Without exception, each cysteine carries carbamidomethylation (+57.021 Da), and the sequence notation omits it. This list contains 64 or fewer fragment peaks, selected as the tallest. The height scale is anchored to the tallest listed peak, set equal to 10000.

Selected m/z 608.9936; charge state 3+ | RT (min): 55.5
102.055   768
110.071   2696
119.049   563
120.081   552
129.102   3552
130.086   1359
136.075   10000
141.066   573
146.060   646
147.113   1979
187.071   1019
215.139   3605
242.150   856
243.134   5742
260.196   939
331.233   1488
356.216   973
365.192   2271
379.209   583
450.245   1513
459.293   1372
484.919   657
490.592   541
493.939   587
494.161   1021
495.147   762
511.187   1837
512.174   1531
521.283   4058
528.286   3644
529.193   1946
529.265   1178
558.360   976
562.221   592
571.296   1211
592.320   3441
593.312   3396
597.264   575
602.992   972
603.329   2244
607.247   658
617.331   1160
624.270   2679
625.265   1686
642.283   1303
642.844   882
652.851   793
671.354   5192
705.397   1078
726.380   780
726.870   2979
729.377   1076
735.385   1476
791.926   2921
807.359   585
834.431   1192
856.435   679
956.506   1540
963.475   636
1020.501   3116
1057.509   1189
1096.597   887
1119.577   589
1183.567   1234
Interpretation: LELQGVKGGVDHAAAFGR
Posterior probability: 99%
Alternative assignments: none in contention
Molecular formula: C80H129N25O24
Monoisotopic mass: 1823.9642 Da
Explained intensity: 51%
Protein match: Glyoxalase domain-containing protein 4 (GLOD4, Q9HC38)
Protein positions: 199-216
Protein's organism: Homo sapiens
Precursor neutral mass: 1823.959 Da
Order not fixed by the main ion series: L1-E2, G8-D11, F16-R18
Marked peaks: 379.209 y3; 450.245 y4; 521.283 y5; 592.320 y6; 729.377 y7; 365.192 y7^2; 1057.509 y11; 529.265 y11^2; 593.312 y12^2; 642.844 y13^2; 671.354 y14^2; 735.385 y15^2; 490.592 y15^3; 791.926 y16^2; 528.286 y16^3; 243.134 b2; 356.216 b3; 1096.597 b11; 617.331 b12^2; 652.851 b13^2; 726.380 y15-H2O^2; 726.870 y15-NH3^2; 215.139 a2; 602.992 precursor-H2O^3; 242.150 internal-LQ; 102.055 immonium E; 110.071 immonium H; 120.081 immonium F
Further peaks fit a co-eluting peptide: EGGGNNLYGEEM(+15.99)VQALK (3+, m/z 608.95): 147.113 y1; 187.071 b2; 260.196 y2; 331.233 y3; 459.293 y4; 558.360 y5; 642.283 b7; 705.397 y6; 963.475 y8; 1020.501 y9; 1183.567 y10

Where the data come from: Sample organism: Homo sapiens. The study asks which proteins released by acute myeloid leukemia blasts, either as soluble secreted factors or in extracellular vesicles such as exosomes, might mediate apoptosis resistance as measured by the Anti-Apoptotic Index. This part holds 10 runs in two series (A and B, five each). The sample: clinical group: acute myeloid leukemia; method: Q Exactive LC-MS/MS. The proteins were cleaved with trypsin. Precursors were fragmented using HCD.